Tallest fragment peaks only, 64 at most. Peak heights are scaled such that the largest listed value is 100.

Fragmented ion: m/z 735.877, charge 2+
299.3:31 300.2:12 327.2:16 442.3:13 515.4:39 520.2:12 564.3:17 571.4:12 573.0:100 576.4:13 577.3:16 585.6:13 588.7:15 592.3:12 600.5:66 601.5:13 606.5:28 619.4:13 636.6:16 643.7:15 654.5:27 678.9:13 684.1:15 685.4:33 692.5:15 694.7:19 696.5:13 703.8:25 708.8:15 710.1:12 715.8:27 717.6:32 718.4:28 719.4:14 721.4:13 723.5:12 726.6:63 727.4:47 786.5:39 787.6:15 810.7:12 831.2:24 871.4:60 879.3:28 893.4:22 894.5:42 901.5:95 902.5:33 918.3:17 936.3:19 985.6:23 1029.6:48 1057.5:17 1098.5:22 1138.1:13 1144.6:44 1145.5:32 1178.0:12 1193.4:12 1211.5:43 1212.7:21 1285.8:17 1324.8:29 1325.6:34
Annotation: 600.5 y5; 786.5 y7 +AD; 901.5 y8 +D; 1029.6 y9 +K; 515.4 y9++; 1144.6 y10 +D; 573.0 y10++; 327.2 b2 +YY; 442.3 b3 +D; 685.4 b5 +KD; 871.4 b7 +AD; 1098.5 b9 +LN; 1211.5 b10 +I; 606.5 b10++; 1324.8 b11 +I; 299.3 a2; 726.6 precursor-H2O++; 601.5 y5 13C; 787.6 y7 13C; 902.5 y8 13C; 1145.5 y10 13C; 1212.7 b10 13C
Assignment: YYDKDADLNIIK
ID confidence: high
Modified residues: none
Elemental formula: C67H103N15O22
Monoisotopic mass: 1469.7402 Da
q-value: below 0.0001

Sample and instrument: Species listed for the study: Bathymodiolus thermophilus and Bathymodiolus azoricus. Recorded for this sample: material: gill tissue. The proteins underwent trypsin digestion. Fragment tolerance: 0.5 m/z.